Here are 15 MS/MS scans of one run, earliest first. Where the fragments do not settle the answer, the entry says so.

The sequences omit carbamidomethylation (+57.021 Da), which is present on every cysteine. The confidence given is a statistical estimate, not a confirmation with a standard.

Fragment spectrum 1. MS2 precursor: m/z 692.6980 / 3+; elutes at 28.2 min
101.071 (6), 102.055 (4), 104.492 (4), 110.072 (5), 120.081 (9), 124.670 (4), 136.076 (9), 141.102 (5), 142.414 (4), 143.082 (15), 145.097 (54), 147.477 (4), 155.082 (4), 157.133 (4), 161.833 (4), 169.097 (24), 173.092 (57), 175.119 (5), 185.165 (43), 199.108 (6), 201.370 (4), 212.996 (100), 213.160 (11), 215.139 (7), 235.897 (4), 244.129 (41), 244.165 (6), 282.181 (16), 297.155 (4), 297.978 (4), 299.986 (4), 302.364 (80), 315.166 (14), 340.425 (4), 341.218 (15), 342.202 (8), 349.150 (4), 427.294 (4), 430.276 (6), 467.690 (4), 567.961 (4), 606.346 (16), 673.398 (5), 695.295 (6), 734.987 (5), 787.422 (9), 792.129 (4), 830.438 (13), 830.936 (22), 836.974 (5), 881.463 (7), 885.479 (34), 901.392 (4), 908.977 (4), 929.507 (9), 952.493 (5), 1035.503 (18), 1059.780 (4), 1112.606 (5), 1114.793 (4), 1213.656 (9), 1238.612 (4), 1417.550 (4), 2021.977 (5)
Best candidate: TAAATSGGFVTNLPDKDGVVR
Estimated confidence: 99%
Modified residues: none
Mass error: +3.6 ppm
Backbone bonds with an ion: 11 of 20
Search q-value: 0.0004
Explained peaks:
175.119: y1
430.276: y4
673.398: y6
885.479: y8
1112.606: y10
1213.656: y11
787.422: y15++
830.936: y16++
881.463: y17++
952.493: y19++
173.092: b2
244.129: b3
315.166: b4
155.082: b2-H2O
297.155: b4-H2O
145.097: a2
349.150: int SGGF
120.081: imm(F)

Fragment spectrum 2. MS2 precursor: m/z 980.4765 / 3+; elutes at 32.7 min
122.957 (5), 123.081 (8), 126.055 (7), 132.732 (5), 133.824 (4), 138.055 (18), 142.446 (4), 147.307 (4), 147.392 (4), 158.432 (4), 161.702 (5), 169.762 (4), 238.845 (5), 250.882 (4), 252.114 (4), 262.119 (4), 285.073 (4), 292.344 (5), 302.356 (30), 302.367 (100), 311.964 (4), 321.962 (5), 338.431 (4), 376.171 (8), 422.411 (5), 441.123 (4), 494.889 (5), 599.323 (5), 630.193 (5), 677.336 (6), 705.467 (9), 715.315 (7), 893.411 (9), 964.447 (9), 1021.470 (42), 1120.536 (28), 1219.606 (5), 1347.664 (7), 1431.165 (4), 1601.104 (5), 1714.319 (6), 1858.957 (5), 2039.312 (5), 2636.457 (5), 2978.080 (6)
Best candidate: NFEQESPPHGNVVGVQVVGASETSAGWR via the M+1 peak
Estimated confidence: 85%
Modified residues: none
Backbone bonds with an ion: 8 of 27
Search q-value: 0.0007
Explained peaks:
677.336: y6
893.411: y8
964.447: y9
1021.470: y10
1120.536: y11
1219.606: y12
1347.664: y13
262.119: b2

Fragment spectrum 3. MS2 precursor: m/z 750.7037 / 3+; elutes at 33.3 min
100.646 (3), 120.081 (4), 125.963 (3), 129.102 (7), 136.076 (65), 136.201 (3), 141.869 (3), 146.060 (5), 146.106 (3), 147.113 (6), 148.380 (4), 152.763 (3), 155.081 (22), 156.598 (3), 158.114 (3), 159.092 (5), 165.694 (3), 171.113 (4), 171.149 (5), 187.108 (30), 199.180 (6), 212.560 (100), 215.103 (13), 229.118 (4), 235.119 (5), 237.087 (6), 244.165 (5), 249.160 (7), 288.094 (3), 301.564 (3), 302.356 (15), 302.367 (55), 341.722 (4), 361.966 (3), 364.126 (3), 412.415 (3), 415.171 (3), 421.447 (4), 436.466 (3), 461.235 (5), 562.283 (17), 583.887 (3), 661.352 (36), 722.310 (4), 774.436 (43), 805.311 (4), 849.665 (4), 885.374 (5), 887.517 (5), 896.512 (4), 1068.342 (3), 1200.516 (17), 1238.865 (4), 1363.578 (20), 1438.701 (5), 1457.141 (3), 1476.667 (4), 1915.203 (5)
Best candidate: AE(me)YTPHVDTGDYIIVTNAEK
Estimated confidence: 40%
Explained peaks:
147.113: y1
461.235: y4
562.283: y5
661.352: y6
774.436: y7
887.517: y8
1438.701: y13
215.103: b2
1200.516: b11
1363.578: b12
1476.667: b13
129.102: y1-H2O
187.108: a2
235.119: int PH
136.076: imm(Y)

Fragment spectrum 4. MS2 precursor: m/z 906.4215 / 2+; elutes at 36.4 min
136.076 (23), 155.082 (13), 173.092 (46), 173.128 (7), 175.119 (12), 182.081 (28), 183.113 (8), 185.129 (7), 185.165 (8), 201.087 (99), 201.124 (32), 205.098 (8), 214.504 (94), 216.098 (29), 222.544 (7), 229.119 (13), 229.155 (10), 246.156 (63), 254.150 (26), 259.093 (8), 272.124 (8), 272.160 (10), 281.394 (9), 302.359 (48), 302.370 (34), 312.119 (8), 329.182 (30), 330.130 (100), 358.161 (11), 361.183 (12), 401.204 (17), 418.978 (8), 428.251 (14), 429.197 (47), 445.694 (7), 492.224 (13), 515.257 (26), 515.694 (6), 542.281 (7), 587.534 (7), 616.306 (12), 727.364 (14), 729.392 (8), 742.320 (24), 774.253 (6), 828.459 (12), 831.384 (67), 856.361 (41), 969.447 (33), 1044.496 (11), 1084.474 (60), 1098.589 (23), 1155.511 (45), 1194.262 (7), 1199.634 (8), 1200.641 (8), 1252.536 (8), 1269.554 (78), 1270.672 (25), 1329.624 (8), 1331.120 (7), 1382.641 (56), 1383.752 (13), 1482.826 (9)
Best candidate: AEEVLNADLNSYMDAR via the M+1 peak
Estimated confidence: 99%
Modified residues: none
Backbone bonds with an ion: 13 of 15
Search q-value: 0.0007
Explained peaks:
175.119: y1
246.156: y2
361.183: y3
492.224: y4
742.320: y6
856.361: y7
969.447: y8
1084.474: y9
1155.511: y10
1269.554: y11
1382.641: y12
201.087: b2
330.130: b3
429.197: b4
542.281: b5
727.364: b7
1252.536: y11-NH3
312.119: b3-H2O
173.092: a2
401.204: a4
201.124: int EV-CO
229.119: int EV
259.093: int EE
358.161: int EEV
136.076: imm(Y)

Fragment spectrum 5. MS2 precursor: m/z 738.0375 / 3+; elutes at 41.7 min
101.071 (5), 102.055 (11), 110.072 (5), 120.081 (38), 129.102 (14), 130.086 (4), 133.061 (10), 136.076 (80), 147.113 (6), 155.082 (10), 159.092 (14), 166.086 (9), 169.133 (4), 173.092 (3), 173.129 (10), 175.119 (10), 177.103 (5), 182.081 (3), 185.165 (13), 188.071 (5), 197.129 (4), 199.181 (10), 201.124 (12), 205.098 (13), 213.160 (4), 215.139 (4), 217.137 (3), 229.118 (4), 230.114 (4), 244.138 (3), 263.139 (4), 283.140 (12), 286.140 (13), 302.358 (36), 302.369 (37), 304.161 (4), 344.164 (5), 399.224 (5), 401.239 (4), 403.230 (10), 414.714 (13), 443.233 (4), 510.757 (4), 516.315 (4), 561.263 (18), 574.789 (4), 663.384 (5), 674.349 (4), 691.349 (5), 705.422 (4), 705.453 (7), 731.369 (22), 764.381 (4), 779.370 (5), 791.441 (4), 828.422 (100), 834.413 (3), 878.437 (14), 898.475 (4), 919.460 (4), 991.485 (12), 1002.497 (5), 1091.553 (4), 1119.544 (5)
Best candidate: M(ox)PVVTFIDTAGAYPGIGAEER via the M+2 peak
Estimated confidence: 99%
Modified residues: oxidation on M1
Backbone bonds with an ion: 12 of 20
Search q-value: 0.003
Protein: Acetyl-coenzyme A carboxylase carboxyl transferase subunit alpha (accA, Q5ZXE6)
Explained peaks:
175.119: y1
304.161: y2
561.263: y5
674.349: y6
731.369: y7
828.422: y8
414.714: y8++
991.485: y9
1119.544: y11
344.164: b3
443.233: b4
691.349: b6
919.460: b8
1091.553: b10
1002.497: b9-H2O
155.082: int PG
169.133: int PV-CO
173.092: int TA
173.129: int VT-CO
197.129: int PV
201.124: int VT
229.118: int ID
230.114: int TAG
102.055: imm(E)
120.081: imm(F)
136.076: imm(Y)

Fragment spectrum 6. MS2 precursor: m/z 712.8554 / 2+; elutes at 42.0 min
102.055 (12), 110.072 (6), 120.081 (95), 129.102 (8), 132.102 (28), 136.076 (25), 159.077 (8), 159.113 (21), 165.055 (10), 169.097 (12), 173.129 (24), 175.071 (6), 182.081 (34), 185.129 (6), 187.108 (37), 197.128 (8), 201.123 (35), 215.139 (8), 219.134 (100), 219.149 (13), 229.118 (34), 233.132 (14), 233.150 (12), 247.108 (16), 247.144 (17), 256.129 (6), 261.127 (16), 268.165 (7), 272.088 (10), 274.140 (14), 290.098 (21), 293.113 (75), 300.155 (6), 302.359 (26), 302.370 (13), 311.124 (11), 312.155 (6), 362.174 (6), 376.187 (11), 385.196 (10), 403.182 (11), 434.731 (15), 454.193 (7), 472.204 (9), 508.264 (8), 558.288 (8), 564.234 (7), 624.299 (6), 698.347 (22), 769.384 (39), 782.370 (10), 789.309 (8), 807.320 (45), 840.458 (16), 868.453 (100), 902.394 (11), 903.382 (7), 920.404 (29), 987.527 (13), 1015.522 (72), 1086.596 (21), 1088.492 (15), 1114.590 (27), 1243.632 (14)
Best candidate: REPSLDAVFVEY
Estimated confidence: 99%
Modified residues: none
Mass error: -1.5 ppm
Backbone bonds with an ion: 6 of 11
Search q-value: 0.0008
Explained peaks:
182.081: y1
311.124: y2
698.347: b6
769.384: b7
385.196: b7++
868.453: b8
434.731: b8++
1015.522: b9
508.264: b9++
1114.590: b10
1243.632: b11
293.113: y2-H2O
376.187: b7-H2O++
840.458: a8
987.527: a9
1086.596: a10
173.129: int SL-CO
201.123: int SL
219.149: int VF-CO
229.118: int LD
247.144: int VF
300.155: int LDA
102.055: imm(E)
120.081: imm(F)
136.076: imm(Y)

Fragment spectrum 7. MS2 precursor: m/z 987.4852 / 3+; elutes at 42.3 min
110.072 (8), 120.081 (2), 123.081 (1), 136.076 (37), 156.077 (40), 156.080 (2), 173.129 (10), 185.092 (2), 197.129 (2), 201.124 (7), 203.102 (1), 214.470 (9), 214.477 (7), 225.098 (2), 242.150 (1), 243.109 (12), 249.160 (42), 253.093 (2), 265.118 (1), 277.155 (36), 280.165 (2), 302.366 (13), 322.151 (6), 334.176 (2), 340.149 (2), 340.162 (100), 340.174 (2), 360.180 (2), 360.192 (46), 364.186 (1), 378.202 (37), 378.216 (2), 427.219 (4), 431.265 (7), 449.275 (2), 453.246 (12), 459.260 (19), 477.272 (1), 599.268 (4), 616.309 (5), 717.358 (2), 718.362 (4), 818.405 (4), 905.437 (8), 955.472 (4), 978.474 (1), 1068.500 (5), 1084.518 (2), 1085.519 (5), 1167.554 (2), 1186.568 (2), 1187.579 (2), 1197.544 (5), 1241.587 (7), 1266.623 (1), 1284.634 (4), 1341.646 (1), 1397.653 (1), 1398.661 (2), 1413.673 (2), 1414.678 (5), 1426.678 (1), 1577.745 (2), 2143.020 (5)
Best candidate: YITVPSLEGDKDIETVEYSTTYIPSH via the M+3 peak
Estimated confidence: 99%
Modified residues: none
Backbone bonds with an ion: 14 of 25
Explained peaks:
156.077: y1
243.109: y2
340.162: y3
453.246: y4
616.309: y5
717.358: y6
818.405: y7
905.437: y8
1068.500: y9
1197.544: y10
1397.653: y12
277.155: b2
378.202: b3
477.272: b4
225.098: y2-H2O
322.151: y3-H2O
360.192: b3-H2O
459.260: b4-H2O
249.160: a2
449.275: a4
173.129: int TV-CO
185.092: int PS
197.129: int VP
201.124: int TV
203.102: int TT
265.118: int TY
427.219: int PSLE
599.268: int PSLEGD
110.072: imm(H)
136.076: imm(Y)
718.362: y6 iso1
1398.661: y12 iso1

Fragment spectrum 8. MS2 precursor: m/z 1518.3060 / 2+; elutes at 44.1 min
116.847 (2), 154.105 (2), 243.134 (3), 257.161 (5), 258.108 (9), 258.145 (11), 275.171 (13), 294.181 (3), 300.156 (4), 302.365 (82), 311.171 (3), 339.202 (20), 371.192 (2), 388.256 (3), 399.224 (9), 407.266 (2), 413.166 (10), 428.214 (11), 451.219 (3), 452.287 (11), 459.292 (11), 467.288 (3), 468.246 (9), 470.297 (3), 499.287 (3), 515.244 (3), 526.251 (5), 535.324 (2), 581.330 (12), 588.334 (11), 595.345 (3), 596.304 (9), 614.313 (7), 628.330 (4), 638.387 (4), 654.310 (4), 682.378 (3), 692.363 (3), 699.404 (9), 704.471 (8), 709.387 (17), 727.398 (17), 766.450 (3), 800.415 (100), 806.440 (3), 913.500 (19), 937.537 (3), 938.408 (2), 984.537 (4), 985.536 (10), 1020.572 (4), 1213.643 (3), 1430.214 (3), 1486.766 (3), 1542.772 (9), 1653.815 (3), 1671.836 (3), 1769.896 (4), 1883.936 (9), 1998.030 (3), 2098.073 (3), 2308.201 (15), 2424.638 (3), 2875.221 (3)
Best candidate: VGLEQSLPITINVQGSANTQALPDEAIQK via the M+1 peak
Estimated confidence: 99%
Modified residues: none
Backbone bonds with an ion: 15 of 28
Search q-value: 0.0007
Explained peaks:
275.171: y2
388.256: y3
459.292: y4
588.334: y5
800.415: y7
913.500: y8
984.537: y9
1213.643: y11
1542.772: y15
1769.896: y17
1883.936: y18
2098.073: y20
2308.201: y22
399.224: b4
614.313: b6
727.398: b7
937.537: b9
257.161: y2-H2O
258.145: y2-NH3
1653.815: y16-NH3
596.304: b6-H2O
709.387: b7-H2O
806.440: b8-H2O
1020.572: b10-H2O
699.404: a7
243.134: int LE
258.108: int EQ
300.156: int GLE
371.192: int LEQ
413.166: int PDEA
428.214: int GLEQ
526.251: int PDEAI
638.387: int PITINV
654.310: int PDEAIQ
985.536: y9 iso1

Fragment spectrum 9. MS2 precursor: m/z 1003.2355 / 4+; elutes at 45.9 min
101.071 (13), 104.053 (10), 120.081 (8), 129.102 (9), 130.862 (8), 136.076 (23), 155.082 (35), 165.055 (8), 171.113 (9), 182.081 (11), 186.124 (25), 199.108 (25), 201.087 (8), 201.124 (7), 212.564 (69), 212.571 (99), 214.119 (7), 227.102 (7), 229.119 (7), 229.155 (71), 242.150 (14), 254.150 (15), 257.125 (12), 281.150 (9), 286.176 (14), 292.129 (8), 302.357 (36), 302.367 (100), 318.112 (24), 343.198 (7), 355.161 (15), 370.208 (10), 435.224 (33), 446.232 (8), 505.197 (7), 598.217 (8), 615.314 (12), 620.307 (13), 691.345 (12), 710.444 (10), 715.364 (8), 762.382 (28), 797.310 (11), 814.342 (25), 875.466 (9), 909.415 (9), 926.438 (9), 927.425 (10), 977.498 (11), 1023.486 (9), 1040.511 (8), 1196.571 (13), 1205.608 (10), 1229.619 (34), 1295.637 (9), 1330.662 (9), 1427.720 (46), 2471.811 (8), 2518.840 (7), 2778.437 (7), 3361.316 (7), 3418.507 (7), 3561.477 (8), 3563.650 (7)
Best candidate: QPEMQ(deam)QALIQQLQNSQGQSNQAEPTPEQIAAMQVDK via the M+2 peak
Estimated confidence: 80%
Also possible: QPEMQQ(deam)ALIQQLQNSQGQSNQAEPTPEQIAAMQVDK via the M+2 peak (5%)
Explained peaks (best match):
620.307: y5
691.345: y6
762.382: y7
875.466: y8
1229.619: y11
615.314: y11++
1330.662: y12
1427.720: y13
355.161: b3
814.342: b7
927.425: b8
1040.511: b9
129.102: y1-H2O
343.198: y3-H2O
598.217: b5-NH3
797.310: b7-NH3
909.415: b8-H2O
1023.486: b9-NH3
101.071: a1
370.208: int IQQ
104.053: imm(M)

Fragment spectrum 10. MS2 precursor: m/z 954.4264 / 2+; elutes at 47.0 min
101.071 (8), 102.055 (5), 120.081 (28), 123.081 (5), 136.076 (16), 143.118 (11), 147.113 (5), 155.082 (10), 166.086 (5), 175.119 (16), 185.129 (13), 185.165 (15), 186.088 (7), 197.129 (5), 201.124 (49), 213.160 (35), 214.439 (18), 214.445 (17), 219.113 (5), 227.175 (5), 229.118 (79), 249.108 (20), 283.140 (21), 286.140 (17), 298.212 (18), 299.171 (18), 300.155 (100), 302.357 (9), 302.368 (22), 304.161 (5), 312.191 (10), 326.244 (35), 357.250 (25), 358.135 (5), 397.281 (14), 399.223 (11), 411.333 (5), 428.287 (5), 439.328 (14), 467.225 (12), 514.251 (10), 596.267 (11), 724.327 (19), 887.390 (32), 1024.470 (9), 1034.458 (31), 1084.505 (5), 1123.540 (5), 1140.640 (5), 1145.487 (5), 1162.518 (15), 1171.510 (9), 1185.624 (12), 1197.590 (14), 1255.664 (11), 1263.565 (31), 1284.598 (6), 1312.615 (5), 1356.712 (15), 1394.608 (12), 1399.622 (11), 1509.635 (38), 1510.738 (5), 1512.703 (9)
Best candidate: DLAVDMTQFYQQ(deam)YER
Estimated confidence: 95%
Modified residues: deamidation on Q12
Mass error: -1.3 ppm
Backbone bonds with an ion: 13 of 14
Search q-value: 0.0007
Explained peaks:
175.119: y1
304.161: y2
467.225: y3
596.267: y4
724.327: y5
887.390: y6
1034.458: y7
1162.518: y8
1263.565: y9
1394.608: y10
1509.635: y11
229.118: b2
300.155: b3
399.223: b4
514.251: b5
1145.487: y8-NH3
201.124: a2
185.129: int LA
286.140: int AVD
101.071: imm(Q)
102.055: imm(E)
120.081: imm(F)
136.076: imm(Y)

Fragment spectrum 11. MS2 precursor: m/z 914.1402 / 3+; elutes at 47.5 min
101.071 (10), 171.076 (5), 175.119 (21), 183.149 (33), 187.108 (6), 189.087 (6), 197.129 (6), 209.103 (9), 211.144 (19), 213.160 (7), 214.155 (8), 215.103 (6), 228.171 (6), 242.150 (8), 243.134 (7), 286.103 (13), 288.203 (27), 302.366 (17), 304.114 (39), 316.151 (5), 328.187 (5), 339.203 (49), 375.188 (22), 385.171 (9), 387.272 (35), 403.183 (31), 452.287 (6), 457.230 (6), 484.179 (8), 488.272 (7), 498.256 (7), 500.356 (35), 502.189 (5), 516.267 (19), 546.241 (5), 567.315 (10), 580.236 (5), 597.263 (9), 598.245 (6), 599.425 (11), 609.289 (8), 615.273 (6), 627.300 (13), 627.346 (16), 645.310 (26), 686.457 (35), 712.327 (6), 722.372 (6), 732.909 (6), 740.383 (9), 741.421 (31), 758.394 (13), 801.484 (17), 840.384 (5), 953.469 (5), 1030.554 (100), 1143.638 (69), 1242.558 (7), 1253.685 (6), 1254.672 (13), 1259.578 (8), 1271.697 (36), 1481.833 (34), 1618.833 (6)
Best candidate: STDVLELGNNSEPIQIDNDSVIVLR
Estimated confidence: 99%
Modified residues: none
Mass error: +2.2 ppm
Backbone bonds with an ion: 17 of 24
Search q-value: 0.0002
Explained peaks:
175.119: y1
288.203: y2
387.272: y3
500.356: y4
599.425: y5
686.457: y6
801.484: y7
1030.554: y9
1143.638: y10
1271.697: y11
1481.833: y13
741.421: y13++
189.087: b2
304.114: b3
403.183: b4
516.267: b5
645.310: b6
758.394: b7
1259.578: b12
1253.685: y11-H2O
1254.672: y11-NH3
627.346: y11-H2O++
732.909: y13-NH3++
171.076: b2-H2O
286.103: b3-H2O
385.171: b4-H2O
498.256: b5-H2O
627.300: b6-H2O
740.383: b7-H2O
1242.558: b12-NH3
375.188: a4
488.272: a5
183.149: int PI-CO
187.108: int SV
211.144: int PI
213.160: int VL
214.155: int IQ-CO
215.103: int DV
242.150: int IQ
243.134: int LE
316.151: int TDV
328.187: int DVL
339.203: int PIQ
452.287: int PIQI
457.230: int DVLE
567.315: int PIQID
101.071: imm(Q)

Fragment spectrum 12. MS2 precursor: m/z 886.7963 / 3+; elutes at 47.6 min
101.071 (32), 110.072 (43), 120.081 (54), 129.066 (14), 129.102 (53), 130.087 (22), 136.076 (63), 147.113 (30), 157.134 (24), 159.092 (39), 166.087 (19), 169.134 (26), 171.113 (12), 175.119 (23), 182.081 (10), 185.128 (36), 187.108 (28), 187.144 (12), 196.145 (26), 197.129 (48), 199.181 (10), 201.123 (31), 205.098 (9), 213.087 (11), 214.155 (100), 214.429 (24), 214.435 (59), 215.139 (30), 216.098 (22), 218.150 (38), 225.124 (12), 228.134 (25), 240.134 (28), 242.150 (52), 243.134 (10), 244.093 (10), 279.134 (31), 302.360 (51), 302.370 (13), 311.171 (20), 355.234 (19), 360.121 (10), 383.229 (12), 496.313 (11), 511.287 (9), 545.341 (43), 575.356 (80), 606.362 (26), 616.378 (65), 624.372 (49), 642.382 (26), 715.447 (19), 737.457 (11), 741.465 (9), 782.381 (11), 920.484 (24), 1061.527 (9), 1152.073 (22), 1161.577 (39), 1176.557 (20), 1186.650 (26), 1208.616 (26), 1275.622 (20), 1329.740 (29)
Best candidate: QILGGTATLEFHLVDQENDPFIAK via the M+2 peak
Estimated confidence: 90%
Modified residues: none
Backbone bonds with an ion: 8 of 23
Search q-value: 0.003
Protein: Protein translocase subunit SecD (secD, A0A128WSD9)
Explained peaks:
147.113: y1
218.150: y2
575.356: y5
1061.527: y9
1176.557: y10
1275.622: y11
242.150: b2
355.234: b3
129.102: y1-H2O
130.087: y1-NH3
201.123: y2-NH3
225.124: b2-NH3
101.071: a1
214.155: a2
216.098: int GGT
228.134: int LGG
110.072: imm(H)
120.081: imm(F)

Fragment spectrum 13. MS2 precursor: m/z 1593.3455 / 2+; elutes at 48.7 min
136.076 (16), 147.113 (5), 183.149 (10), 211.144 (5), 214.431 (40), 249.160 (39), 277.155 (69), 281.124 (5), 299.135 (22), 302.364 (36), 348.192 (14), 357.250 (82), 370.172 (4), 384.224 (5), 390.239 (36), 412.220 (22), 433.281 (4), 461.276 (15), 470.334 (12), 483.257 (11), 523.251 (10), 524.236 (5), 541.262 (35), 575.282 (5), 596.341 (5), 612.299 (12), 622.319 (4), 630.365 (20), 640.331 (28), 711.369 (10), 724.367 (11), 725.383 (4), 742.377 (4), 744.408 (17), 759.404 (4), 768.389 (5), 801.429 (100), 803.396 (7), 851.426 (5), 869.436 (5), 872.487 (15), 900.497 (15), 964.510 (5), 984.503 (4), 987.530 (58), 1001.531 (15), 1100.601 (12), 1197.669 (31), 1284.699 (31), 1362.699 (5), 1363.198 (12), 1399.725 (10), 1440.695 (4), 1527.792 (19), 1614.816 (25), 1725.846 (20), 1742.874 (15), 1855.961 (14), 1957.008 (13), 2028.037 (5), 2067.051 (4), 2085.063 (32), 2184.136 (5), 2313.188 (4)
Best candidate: YIIAPSNLEVGATIQSGADSPISVGNCLPLK via the M+1 peak
Estimated confidence: 90%
Modified residues: only the fixed ones
Backbone bonds with an ion: 25 of 30
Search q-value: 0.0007
Protein: Large ribosomal subunit protein uL2 (rplB, Q5ZYP0)
Explained peaks:
147.113: y1
357.250: y3
470.334: y4
630.365: y5
744.408: y6
801.429: y7
900.497: y8
987.530: y9
1197.669: y11
1284.699: y12
1399.725: y13
1527.792: y15
1614.816: y16
1742.874: y17
1855.961: y18
1957.008: y19
2028.037: y20
2184.136: y22
2313.188: y23
1362.699: y27++
277.155: b2
390.239: b3
461.276: b4
759.404: b7
872.487: b8
1001.531: b9
1100.601: b10
2085.063: b21
1725.846: y17-NH3
742.377: b7-NH3
984.503: b9-NH3
2067.051: b21-H2O
249.160: a2
433.281: a4
183.149: int PI-CO
211.144: int PI
281.124: int PSN-H2O
299.135: int PSN
370.172: int APSN
412.220: int PSNL
541.262: int PSNLE
640.331: int PSNLEV
136.076: imm(Y)
1363.198: y27++ iso1

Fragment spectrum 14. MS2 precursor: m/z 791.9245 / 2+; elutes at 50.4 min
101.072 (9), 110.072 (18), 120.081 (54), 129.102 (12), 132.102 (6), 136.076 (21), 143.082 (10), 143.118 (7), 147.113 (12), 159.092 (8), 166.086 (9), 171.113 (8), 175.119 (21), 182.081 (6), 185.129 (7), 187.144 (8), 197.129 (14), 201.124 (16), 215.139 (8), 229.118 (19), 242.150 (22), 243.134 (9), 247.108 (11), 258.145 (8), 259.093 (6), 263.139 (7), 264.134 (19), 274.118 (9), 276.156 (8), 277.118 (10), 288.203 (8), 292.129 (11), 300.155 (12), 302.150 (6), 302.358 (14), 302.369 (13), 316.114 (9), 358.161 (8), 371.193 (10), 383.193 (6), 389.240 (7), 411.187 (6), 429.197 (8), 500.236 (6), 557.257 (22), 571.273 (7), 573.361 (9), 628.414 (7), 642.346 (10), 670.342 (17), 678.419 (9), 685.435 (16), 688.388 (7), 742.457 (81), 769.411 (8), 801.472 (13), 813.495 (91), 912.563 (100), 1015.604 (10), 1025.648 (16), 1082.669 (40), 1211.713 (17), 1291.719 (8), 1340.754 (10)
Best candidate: QYFETIIDALIEK
Estimated confidence: 95%
Modified residues: none
Mass error: +3.4 ppm
Backbone bonds with an ion: 8 of 12
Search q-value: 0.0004
Explained peaks:
147.113: y1
276.156: y2
389.240: y3
573.361: y5
688.388: y6
801.472: y7
1015.604: y9
1291.719: y11
292.129: b2
129.102: y1-H2O
258.145: y2-H2O
274.118: b2-H2O
101.072: a1
264.134: a2
300.155: int IDA
120.081: imm(F)
136.076: imm(Y)

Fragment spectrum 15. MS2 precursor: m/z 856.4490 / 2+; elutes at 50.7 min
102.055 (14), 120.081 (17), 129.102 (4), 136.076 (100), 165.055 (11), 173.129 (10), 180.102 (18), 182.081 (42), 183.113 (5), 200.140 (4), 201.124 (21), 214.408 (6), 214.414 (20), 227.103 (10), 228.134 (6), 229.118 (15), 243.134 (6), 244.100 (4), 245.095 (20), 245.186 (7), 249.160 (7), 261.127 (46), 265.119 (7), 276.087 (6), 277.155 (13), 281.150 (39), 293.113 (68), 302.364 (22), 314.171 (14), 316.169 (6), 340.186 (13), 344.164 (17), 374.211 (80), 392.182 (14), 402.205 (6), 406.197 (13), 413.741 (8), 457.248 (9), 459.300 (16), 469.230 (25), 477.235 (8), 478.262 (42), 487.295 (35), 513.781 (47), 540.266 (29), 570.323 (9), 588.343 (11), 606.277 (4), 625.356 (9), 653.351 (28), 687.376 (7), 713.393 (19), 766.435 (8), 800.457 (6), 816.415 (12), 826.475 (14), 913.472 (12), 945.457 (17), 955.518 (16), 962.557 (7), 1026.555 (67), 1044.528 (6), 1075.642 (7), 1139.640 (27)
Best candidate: LM(ox)LLPEIEALYEVY
Estimated confidence: 99%
Modified residues: oxidation on M2
Mass error: +2.6 ppm
Backbone bonds with an ion: 10 of 13
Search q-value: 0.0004
Protein: ATP synthase subunit delta (atpH, Q5ZR98)
Explained peaks:
182.081: y1
281.150: y2
261.127: b2
374.211: b3
487.295: b4
713.393: b6
826.475: b7
955.518: b8
1026.555: b9
1139.640: b10
392.182: y3-H2O
962.557: b9-CH4SO
1075.642: b10-CH4SO
459.300: a4
201.124: int EV-CO
227.103: int PE
229.118: int EV
243.134: int EI
249.160: int LY-CO
265.119: int YE-CO
277.155: int LY
293.113: int YE
314.171: int IEA
340.186: int LPE
406.197: int LYE
469.230: int PEIE
477.235: int EALY
540.266: int PEIEA
653.351: int PEIEAL
102.055: imm(E)
136.076: imm(Y)

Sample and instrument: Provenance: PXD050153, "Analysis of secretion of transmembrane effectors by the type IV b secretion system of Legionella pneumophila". The biological source of the sample is Legionella pneumophila. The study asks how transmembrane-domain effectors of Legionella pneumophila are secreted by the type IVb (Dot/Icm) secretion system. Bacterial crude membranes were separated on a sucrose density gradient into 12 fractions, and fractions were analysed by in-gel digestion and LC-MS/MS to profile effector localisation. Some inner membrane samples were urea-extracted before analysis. Peptides were generated by digestion with trypsin. Recorded with HCD fragmentation (instrument: Q Exactive).